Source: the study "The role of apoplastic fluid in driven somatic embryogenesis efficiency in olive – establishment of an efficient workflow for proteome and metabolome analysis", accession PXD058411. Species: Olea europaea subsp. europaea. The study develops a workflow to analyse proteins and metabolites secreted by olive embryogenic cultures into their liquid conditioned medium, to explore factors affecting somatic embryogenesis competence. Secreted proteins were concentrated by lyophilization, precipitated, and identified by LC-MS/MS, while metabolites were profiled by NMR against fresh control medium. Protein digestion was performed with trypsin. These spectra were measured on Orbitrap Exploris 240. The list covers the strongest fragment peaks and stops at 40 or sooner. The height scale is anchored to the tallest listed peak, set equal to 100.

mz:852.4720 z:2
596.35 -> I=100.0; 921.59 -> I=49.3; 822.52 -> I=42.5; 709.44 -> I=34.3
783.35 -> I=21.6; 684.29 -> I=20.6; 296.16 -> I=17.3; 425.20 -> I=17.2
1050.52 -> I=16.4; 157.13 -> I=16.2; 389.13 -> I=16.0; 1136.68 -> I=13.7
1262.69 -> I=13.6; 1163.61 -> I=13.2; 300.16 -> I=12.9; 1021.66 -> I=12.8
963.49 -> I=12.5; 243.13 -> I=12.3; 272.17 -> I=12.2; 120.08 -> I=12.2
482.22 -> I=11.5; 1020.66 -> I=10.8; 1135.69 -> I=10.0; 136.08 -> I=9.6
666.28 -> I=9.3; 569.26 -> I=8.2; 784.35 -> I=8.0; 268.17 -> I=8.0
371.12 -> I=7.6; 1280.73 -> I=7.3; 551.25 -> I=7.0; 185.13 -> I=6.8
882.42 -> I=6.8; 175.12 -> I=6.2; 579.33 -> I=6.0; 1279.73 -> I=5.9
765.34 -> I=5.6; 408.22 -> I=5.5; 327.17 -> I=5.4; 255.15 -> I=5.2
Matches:
1. [Gln->pyro-Glu]-QALEGSDVVIIPAGVPR, near certain
Modified residues: cyclisation to pyroglutamate on the N-terminus
Explained intensity: 81%
Bond coverage: 11 of 16
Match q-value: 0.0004
Measured neutral mass: 1702.929 Da
Order taken from the database: Q1-L3, P12-V15
Peak identities: 175.12 = y1, 272.17 = y2, 596.35 = y6, 709.44 = y7, 822.52 = y8, 921.59 = y9, 1020.66 = y10, 1135.69 = y11, 1279.73 = y13, 296.16 = b3, 425.20 = b4, 482.22 = b5, 569.26 = b6, 684.29 = b7, 783.35 = b8, 882.42 = b9, 255.15 = y2-NH3, 579.33 = y6-NH3, 551.25 = b6-H2O, 666.28 = b7-H2O, 765.34 = b8-H2O, 268.17 = a3, 157.13 = internal-AL-CO, 185.13 = internal-AL, 243.13 = internal-LE, 300.16 = internal-LEG, 389.13 = internal-EGSD, 1021.66 = y10 13C, 1280.73 = y13 13C